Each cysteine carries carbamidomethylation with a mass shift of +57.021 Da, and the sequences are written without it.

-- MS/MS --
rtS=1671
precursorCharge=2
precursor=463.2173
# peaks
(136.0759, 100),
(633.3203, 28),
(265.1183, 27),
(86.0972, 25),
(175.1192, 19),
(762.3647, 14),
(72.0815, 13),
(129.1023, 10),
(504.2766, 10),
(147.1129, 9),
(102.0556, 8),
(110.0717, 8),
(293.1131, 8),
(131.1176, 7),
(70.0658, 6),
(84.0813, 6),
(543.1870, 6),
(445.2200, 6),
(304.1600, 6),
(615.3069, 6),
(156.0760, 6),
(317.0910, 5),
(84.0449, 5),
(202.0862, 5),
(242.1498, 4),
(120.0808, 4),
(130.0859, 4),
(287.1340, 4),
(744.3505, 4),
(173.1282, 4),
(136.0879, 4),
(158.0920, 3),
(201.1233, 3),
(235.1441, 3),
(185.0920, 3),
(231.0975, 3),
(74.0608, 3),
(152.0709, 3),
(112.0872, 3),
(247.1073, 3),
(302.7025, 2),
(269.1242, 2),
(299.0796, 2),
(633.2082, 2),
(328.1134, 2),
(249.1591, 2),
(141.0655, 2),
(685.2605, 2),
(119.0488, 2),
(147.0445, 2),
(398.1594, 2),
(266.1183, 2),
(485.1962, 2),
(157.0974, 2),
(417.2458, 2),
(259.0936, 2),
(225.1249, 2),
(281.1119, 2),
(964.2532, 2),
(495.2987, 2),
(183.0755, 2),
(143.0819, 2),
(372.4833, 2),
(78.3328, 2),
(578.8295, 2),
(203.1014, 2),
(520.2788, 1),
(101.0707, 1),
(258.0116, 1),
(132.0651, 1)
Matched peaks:
175.1192	y1 +R
304.1600	y2 +E
417.2458	y3 +I
504.2766	y4 +S
633.3203	y5 +E
762.3647	y6 +E
293.1131	b2 +YE
158.0920	y1-NH3
287.1340	y2-NH3
615.3069	y5-H2O
744.3505	y6-H2O
265.1183	a2
173.1282	internal-SI-CO
201.1233	internal-SI
231.0975	internal-EE-CO
259.0936	internal-EE
84.0449	imm. E-H2O
86.0972	imm. L/I
102.0556	imm. E
112.0872	imm. R-NH3
136.0759	imm. Y
Ranking:
1. YEESIER - 0.99
Mods: none | Intensity explained: 62% | Cleavages seen: 6 of 6 | Protein: Rootletin-like coiled-coil domain-containing protein (lfi-1, A0A5E4LWV7) | Location: 526-532 | Taxon: Caenorhabditis elegans | Order not shown by the fragments: none

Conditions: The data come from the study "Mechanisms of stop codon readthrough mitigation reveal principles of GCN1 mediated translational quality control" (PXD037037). The study's record names Caenorhabditis elegans and Homo sapiens. For digestion, trypsin was used. Data were collected with HCD fragmentation on Q Exactive HF.